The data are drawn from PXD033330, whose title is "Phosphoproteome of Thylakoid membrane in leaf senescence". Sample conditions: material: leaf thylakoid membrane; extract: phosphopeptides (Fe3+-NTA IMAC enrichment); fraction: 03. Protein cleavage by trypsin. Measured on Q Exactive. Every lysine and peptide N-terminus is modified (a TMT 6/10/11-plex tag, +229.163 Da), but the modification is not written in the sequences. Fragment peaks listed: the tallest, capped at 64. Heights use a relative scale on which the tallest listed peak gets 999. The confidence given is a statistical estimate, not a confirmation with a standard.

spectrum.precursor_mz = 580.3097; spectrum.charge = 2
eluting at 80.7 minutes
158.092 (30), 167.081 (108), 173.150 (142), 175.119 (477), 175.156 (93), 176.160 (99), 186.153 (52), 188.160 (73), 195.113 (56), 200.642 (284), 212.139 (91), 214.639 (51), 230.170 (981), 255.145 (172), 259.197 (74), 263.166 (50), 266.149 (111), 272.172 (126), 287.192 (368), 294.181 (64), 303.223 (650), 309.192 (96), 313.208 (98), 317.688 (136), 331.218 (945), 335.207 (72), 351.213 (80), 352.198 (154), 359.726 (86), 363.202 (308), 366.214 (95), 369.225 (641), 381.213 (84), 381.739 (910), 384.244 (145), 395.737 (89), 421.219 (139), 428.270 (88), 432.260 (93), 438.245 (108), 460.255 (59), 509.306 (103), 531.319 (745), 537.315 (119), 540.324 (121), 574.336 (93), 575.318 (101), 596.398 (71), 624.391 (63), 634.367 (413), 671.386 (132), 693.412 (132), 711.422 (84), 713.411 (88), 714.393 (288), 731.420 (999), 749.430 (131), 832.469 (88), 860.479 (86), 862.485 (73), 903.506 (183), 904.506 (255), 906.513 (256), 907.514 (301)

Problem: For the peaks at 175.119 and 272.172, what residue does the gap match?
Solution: It works out to 97.053, which fits proline (P) (residue mass 97.053).

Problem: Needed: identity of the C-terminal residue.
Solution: R = arginine.

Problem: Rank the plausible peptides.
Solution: TPPVS(ph)PPR
Probability correct: 99%

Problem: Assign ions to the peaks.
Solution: 158.092 -> y(1)-NH3+ | 175.119 -> y(1)+ | 195.113 -> internal-PP | 230.170 -> tag ion | 255.145 -> y(2)-NH3+ | 272.172 -> y(2)+ | 294.181 -> internal-PPV | 303.223 -> a(1)+ | 317.688 -> y(6)-H3PO4++ | 331.218 -> b(1)+ | 351.213 -> y(3)-H2O+ | 352.198 -> y(3)-NH3+ | 366.214 -> y(7)-H3PO4++ | 369.225 -> y(3)+ | 428.270 -> b(2)+ | 438.245 -> y(4)-H3PO4+ | 531.319 -> parent-H3PO4++ | 537.315 -> y(5)-H3PO4+ | 596.398 -> a(4)+ | 624.391 -> b(4)+ | 634.367 -> y(6)-H3PO4+ | 693.412 -> b(5)-H3PO4+ | 731.420 -> y(7)-H3PO4+

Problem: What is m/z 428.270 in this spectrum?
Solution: The identity of the m/z 428.270 peak is b(2)+: the first 2 residues (TP), charge 1+.

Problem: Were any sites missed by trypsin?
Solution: No missed cleavages.